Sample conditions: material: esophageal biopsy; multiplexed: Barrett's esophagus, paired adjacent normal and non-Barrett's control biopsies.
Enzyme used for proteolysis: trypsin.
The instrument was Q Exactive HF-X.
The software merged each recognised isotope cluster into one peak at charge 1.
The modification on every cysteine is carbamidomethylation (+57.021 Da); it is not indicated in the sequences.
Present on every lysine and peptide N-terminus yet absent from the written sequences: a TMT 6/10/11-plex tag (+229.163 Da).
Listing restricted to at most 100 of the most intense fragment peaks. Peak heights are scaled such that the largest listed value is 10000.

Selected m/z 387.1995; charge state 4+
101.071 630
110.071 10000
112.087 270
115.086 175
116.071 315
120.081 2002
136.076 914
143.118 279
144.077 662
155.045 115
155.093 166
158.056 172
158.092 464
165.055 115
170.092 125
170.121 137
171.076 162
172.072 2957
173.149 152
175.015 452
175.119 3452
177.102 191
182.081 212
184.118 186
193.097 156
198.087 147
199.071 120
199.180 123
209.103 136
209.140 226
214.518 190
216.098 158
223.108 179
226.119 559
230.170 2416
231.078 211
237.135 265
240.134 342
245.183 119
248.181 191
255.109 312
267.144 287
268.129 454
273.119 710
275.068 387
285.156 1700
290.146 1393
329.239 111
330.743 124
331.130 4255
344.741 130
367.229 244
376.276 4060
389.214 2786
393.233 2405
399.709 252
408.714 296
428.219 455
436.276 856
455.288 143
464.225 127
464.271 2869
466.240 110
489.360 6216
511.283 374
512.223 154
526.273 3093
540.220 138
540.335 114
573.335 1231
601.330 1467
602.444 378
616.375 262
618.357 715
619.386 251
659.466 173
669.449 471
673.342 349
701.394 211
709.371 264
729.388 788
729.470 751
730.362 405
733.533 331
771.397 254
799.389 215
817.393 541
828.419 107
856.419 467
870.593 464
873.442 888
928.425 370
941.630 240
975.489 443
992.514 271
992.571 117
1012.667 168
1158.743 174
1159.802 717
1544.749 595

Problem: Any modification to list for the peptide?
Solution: The answer is no.

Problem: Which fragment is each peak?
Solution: 110.071 -> immonium H; 175.119 -> y1; 526.273 -> y4; 464.271 -> b2; 389.214 -> y3; 230.170 -> whole tag; 393.233 -> b1; 120.081 -> immonium F; 601.330 -> b3; 290.146 -> y2; 573.335 -> a3; 136.076 -> immonium Y; 873.442 -> b6; 436.276 -> a2; 729.388 -> b4; 273.119 -> y2-NH3; 101.071 -> immonium Q; 817.393 -> y7; 856.419 -> b6-NH3; 158.092 -> y1-NH3; 428.219 -> b6-H2O++; 730.362 -> y6; 928.425 -> y8-NH3; 673.342 -> y5; 408.714 -> b5++; 112.087 -> immonium R-NH3; 237.135 -> internal HV; 399.709 -> b5-H2O++; 209.140 -> internal HV-CO; 799.389 -> b5-NH3; 701.394 -> a4; 216.098 -> internal QS; 198.087 -> internal QS-H2O; 209.103 -> internal AH; 464.225 -> y8-H2O++

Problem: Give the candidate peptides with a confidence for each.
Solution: YAHQSGFHVDR - 0.99